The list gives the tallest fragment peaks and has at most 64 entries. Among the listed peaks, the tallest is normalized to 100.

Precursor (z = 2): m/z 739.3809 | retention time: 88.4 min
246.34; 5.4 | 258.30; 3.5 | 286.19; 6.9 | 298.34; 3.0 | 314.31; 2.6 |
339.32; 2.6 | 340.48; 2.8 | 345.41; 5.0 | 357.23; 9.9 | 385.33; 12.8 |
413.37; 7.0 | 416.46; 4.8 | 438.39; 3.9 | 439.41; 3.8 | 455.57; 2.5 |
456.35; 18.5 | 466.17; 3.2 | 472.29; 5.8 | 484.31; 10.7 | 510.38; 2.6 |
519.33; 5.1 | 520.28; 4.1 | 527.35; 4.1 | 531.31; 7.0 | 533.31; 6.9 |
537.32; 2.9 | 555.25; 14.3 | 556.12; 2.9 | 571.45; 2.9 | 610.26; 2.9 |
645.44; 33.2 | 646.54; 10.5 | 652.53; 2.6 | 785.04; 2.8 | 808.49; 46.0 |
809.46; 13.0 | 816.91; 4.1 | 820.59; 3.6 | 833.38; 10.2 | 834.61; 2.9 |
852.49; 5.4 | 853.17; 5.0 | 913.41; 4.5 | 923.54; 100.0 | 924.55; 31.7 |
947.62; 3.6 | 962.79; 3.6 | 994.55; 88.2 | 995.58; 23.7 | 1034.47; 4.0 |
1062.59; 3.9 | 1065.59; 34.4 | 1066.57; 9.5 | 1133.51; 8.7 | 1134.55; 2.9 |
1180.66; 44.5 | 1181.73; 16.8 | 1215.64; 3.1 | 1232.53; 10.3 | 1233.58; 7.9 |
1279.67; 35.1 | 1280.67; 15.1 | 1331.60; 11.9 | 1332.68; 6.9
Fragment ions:
- y2, 246.34
- b3, 298.34
- y3, 345.41
- a4, 385.33
- b4, 413.37
- y4, 416.46
- a5, 456.35
- b5, 484.31
- a6, 527.35
- y5, 531.31
- y10++, 533.31
- b6-H2O, 537.32
- b6, 555.25
- b6 13C, 556.12
- y6, 645.44
- y6 13C, 646.54
- b7-H2O, 652.53
- y7, 808.49
- y7 13C, 809.46
- b8, 833.38
- y8, 923.54
- y8 13C, 924.55
- b9, 947.62
- y9, 994.55
- y9 13C, 995.58
- b10, 1062.59
- y10, 1065.59
- y10 13C, 1066.57
- b11, 1133.51
- b11 13C, 1134.55
- y11, 1180.66
- y11 13C, 1181.73
- b12-NH3, 1215.64
- b12, 1232.53
- b12 13C, 1233.58
- y12, 1279.67
- y12 13C, 1280.67
- b13, 1331.60
- b13 13C, 1332.68
Top hit: VVVDAADYNDAVVK, 99%
Modifications: none
Theoretical neutral mass: 1476.7460 Da
Precursor error: +0.8 ppm
Matched intensity: 87%
Backbone bonds with an ion: 12 of 13
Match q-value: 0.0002
Source protein: Uncharacterized protein (Bd2212, Q6ML11)
Observed mass: 1476.747 Da
Order taken from the database: none

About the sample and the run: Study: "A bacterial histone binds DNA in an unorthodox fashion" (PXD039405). Proteins were proteolysed with trypsin. Note that fragmentation was by CID. MS2 resolution: low (0.5 m/z tolerance).